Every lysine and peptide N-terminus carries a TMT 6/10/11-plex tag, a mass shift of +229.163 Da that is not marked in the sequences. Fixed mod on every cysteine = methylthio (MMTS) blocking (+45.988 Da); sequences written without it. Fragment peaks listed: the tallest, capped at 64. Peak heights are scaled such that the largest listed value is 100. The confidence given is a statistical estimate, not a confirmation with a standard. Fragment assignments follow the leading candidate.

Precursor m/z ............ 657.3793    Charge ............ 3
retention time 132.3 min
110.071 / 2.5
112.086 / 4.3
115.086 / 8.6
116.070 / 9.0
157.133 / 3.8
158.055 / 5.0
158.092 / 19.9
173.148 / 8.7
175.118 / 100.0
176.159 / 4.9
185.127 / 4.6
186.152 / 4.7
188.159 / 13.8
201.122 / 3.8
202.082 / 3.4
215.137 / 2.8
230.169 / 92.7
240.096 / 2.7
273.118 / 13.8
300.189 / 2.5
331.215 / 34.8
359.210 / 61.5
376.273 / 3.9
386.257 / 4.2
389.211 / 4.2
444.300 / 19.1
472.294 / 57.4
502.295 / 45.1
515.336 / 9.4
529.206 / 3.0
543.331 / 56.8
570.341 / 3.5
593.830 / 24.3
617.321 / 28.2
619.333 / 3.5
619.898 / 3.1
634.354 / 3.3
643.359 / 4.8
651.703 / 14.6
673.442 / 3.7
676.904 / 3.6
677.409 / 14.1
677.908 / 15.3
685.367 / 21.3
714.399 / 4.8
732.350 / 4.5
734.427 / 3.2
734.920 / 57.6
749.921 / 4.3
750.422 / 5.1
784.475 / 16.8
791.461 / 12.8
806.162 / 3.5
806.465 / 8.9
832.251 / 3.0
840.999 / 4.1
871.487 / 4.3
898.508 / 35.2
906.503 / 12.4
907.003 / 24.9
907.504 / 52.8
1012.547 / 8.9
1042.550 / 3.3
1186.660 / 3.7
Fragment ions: {"imm(R-NH3)": 112.09, "int. LA-CO": 157.13, "y1-NH3": 158.09, "y1": 175.12, "int. LA": 185.13, "intact tag": 230.17, "y2-NH3": 273.12, "a1": 331.22, "b1": 359.21, "y3": 389.21, "a2": 444.30, "b2": 472.29, "y4": 502.30, "a3": 515.34, "b3": 543.33, "int. PKD": 570.34, "y8^2": 593.83, "y5": 617.32, "b7^2": 619.90, "prec-NH3^3": 651.70, "b8^2": 677.41, "b8^2+i": 677.91, "int. PKDD": 685.37, "y10^2": 714.40, "y6": 732.35, "b9^2": 734.92, "y11^2": 749.92, "y11^2+i": 750.42, "b5": 784.48, "b10^2": 791.46, "y12^2": 806.47, "b11^2": 841.00, "b12^2": 898.51, "y8": 1186.66}
Best candidate: ELALQPKDDIVDR
Certainty: 99%
Alternative assignments: none close
Modified residues: only the fixed ones; Theoretical neutral mass: 1969.1250 Da; Explained intensity: 79%; Bonds covered: 10 of 12; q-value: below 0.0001; Measured neutral mass: 1969.116 Da; Order not fixed by the main ion series: L4-Q5, P6-K7

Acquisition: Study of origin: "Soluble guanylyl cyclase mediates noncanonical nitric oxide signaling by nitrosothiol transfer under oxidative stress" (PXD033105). The study covers Mus musculus and Rattus norvegicus. The protein sample was treated with trypsin for digestion. The mass spectrometer was Q Exactive HF.